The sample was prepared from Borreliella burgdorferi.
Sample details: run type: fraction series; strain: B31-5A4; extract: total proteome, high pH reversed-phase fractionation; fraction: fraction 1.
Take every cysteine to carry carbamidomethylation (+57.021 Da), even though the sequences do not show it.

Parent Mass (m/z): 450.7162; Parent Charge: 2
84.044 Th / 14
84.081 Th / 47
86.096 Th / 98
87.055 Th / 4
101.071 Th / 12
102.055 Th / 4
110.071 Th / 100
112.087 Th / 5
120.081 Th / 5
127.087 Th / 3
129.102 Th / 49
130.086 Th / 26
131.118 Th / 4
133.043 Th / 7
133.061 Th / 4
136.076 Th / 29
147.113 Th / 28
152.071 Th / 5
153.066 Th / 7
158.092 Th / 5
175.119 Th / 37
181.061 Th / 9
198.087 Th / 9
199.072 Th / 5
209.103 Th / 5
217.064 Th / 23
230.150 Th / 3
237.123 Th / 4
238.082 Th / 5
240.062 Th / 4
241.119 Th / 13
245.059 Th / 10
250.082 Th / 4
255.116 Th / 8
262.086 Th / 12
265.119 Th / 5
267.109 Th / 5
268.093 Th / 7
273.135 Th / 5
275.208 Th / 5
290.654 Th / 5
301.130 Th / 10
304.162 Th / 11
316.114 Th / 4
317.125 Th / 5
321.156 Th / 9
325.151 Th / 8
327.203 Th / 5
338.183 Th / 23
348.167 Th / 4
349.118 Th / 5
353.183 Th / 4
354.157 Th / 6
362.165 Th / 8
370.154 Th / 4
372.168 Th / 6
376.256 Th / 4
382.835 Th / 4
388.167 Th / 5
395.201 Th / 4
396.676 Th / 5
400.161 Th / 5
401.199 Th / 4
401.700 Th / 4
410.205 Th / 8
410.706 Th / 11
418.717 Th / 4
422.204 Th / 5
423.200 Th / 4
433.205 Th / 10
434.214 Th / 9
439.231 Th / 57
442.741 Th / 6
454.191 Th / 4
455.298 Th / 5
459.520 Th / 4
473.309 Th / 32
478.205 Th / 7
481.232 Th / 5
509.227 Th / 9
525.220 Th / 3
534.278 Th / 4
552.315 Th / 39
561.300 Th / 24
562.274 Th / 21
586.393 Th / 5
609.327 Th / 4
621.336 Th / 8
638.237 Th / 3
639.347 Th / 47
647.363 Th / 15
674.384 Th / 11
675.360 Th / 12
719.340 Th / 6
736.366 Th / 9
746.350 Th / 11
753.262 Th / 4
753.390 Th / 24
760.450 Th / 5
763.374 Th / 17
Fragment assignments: 86.096 [Imm-L/I], 439.231 [y_3], 639.347 [y_5], 552.315 [y_4], 175.119 [y_1], 136.076 [Imm-Y], 753.390 [y_6], 338.183 [y_2], 262.086 [b_2], 245.059 [b_2-NH3], 198.087 [b_2-CH4SO], 321.156 [y_2-NH3], 736.366 [y_6-NH3], 621.336 [y_5-H2O], 422.204 [y_3-NH3], 158.092 [y_1-NH3], 349.118 [b_3], 112.087 [Imm-R-NH3], 418.717 [p-CH4SO²⁺], 87.055 [Imm-N]
Candidate sequences:
1. M[+15.9949]NSLTYR, confident, 99%
Mods: oxidation on M1 | Theoretical neutral mass: 899.4171 Da | Error: +0.8 ppm | Explained intensity: 35% | Cleavages seen: 6 of 6 | Precursor neutral mass: 899.418 Da | Order not shown by the fragments: none